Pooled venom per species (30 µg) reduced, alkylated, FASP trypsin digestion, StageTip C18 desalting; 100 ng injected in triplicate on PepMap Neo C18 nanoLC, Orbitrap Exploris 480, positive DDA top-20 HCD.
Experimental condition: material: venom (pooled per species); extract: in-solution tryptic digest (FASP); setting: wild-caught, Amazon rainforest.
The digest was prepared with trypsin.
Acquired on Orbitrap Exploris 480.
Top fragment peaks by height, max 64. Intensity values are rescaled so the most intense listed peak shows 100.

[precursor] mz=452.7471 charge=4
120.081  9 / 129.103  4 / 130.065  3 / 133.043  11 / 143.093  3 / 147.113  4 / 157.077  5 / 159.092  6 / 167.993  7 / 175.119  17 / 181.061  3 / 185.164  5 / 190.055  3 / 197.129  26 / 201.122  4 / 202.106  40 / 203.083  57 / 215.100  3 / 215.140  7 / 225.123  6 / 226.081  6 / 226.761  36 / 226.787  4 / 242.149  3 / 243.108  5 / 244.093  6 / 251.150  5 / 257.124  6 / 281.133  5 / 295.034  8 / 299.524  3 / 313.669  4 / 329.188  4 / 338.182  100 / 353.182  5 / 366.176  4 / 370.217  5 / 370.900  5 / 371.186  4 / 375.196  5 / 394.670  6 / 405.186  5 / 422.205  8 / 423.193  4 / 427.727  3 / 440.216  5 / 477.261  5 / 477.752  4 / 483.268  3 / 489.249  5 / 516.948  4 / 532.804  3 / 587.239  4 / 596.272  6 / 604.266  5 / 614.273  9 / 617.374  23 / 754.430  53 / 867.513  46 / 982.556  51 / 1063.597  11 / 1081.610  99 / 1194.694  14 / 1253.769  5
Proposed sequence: EIQNEIVDLHNSLRK 0.99
Modified residues: none | Elemental formula: C77H130N24O26 | Calculated monoisotopic mass: 1806.9588 Da | Mass error: +0.3 ppm | Explained intensity: 39% | Bonds covered: 6 of 14 | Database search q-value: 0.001 | Source protein: BATXCRISP1 (A0A1L8D673) | Protein positions: 32-46 | Measured neutral mass: 1806.959 Da | Cleavage: one end was not made by the enzyme
Fragment ions: y1-H2O at 129.103; y1 at 147.113; SL internal at 201.122; VD internal at 215.100; a2 at 215.140; b2-H2O at 225.123; NE-H2O internal at 226.081; IQ internal at 242.149; QN internal at 243.108; NE internal at 244.093; LH internal at 251.150; b3-H2O at 353.182; DLH internal at 366.176; y8-NH3++ at 483.268; b5-H2O at 596.272; b5 at 614.273; y5 at 617.374; y6 at 754.430; y7 at 867.513; y9-H2O at 1063.597; y9 at 1081.610; y10 at 1194.694